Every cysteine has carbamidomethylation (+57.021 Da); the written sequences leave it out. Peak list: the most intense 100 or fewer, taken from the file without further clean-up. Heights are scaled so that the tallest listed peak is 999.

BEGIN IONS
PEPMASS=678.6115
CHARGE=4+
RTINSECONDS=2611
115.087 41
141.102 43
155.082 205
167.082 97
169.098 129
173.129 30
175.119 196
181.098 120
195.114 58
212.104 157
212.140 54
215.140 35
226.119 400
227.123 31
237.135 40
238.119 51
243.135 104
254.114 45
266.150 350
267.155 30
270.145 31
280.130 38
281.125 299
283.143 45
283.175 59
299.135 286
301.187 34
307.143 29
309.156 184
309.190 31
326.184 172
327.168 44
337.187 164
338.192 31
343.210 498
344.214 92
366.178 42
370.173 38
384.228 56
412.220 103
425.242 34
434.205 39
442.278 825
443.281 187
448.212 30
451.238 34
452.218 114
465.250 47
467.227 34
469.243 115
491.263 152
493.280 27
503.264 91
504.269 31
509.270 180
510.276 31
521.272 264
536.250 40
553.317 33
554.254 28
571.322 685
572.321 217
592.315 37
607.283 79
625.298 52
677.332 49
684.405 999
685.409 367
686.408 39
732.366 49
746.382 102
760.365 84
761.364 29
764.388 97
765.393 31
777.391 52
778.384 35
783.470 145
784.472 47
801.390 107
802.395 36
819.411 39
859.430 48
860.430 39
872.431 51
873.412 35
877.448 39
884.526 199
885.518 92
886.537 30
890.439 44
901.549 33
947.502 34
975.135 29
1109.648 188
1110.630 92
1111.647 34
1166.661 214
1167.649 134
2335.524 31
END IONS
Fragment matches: y1 175.119, y3 343.210, y4 442.278, y5 571.322, y6 684.405, y7 783.470, y8 884.526, y10 1109.648, y11 1166.661, b6 509.270, b9 764.388, y3-NH3 326.184, y5-H2O 553.317, b2-H2O 155.082, b3-H2O 226.119, b6-H2O 491.263, b9-H2O 746.382, internal-AP-CO 141.102, internal-AP 169.098, internal-PP 195.114, internal-PN 212.104, internal-LE-CO 215.140, internal-LE 243.135, internal-APP 266.150, internal-TAP 270.145, internal-PNS-H2O 281.125, internal-APN 283.143, internal-PNS 299.135, internal-PQT-H2O 309.156, internal-PQT 327.168, internal-APPA 337.187, internal-SAPN 370.173, internal-PSNL 412.220, internal-PSAPN 467.227, internal-PSNLG 469.243, internal-PPAPSA 521.272, b3-H2O isotope 227.123, internal-APP isotope 267.155, internal-APPA isotope 338.192, y3 isotope 344.214, y4 isotope 443.281, b6 isotope 510.276, y5 isotope 572.321, y6 isotope 685.409, y6 2nd isotope 686.408, b9 isotope 765.393, y7 isotope 784.472
Candidates:
  ATAPPAPSAPNSAPSNLGPQTVLEVPAR as its M+1 isotope	good
Modified residues: none | Monoisotopic mass: 2709.4086 Da | Cleavages seen: 11 of 27 | Measured neutral mass: 2710.417 Da (M+1 peak) | Order not fixed by the main ion series: A1-A6, P7-A9, P10-L17, P19-Q20, P26-A27

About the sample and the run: Sample origin: Homo sapiens. The digestion used trypsin. Method used for fragmentation: HCD.